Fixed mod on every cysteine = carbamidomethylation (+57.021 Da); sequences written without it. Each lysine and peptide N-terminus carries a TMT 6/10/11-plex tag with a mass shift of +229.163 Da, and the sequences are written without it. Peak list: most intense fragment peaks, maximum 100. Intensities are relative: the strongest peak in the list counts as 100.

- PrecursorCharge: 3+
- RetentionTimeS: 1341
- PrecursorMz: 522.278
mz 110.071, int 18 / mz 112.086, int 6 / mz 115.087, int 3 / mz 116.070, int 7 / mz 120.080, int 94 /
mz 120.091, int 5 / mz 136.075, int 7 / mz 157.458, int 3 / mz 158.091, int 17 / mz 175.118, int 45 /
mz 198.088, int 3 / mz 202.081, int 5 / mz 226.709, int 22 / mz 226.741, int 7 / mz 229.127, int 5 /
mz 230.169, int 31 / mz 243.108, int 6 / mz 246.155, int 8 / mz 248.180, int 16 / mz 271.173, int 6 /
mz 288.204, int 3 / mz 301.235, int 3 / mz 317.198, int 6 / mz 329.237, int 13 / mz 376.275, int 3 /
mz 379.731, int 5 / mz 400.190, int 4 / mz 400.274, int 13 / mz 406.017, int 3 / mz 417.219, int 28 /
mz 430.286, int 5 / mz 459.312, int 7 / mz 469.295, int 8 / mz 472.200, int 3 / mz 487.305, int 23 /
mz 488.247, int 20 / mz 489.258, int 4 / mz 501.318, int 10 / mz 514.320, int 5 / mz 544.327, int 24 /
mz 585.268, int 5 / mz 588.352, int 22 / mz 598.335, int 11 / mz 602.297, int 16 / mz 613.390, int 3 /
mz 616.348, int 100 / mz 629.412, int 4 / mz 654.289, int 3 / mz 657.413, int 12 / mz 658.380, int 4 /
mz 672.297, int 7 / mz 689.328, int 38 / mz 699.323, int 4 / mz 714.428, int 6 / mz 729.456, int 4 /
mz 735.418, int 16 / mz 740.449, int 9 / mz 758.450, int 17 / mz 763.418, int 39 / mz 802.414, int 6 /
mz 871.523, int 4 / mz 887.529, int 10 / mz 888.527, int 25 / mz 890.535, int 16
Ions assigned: imm(R-NH3) (112.086) | imm(F) (120.080) | y1-NH3 (158.091) | y1 (175.118) | internal-SN (202.081) | y2-NH3 (229.127) | intact tag (230.169) | internal-NAG (243.108) | y2 (246.155) | b1 (329.237) | y4-NH3 (400.190) | b2 (400.274) | y4 (417.219) | a3 (459.312) | b3-H2O (469.295) | b3 (487.305) | y6-NH3 (585.268) | a4 (588.352) | b4-H2O (598.335) | y6 (602.297) | b4 (616.348) | y7-NH3 (672.297) | y7 (689.328) | a5 (735.418) | b5 (763.418) | y8 (802.414)
Peptide call: VASEFLSNAGNAR
ID confidence: 0.99
Modified residues: only the fixed ones | Formula: C64[13C]4H110N19[15N]O22 | Theoretical neutral mass: 1563.8208 Da | Explained intensity: 65% | Bond coverage: 10 of 12 | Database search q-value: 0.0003 | Precursor neutral mass: 1563.812 Da | Order not fixed by the main ion series: N8-A9, G10-N11

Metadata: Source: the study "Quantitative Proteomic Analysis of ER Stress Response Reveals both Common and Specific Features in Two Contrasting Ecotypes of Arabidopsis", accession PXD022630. The biological material was derived from Arabidopsis thaliana. Whole 9-day-old seedlings treated 12 h with 5 µg/mL tunicamycin or untreated; urea lysis, TCA precipitation, trypsin digestion, TMT labelling, high-pH reverse-phase fractionation, nanoLC-MS/MS on Q Exactive Plus. Sample conditions: material: whole seedlings. The protein sample was treated with trypsin for digestion. Fragmentation was done with HCD.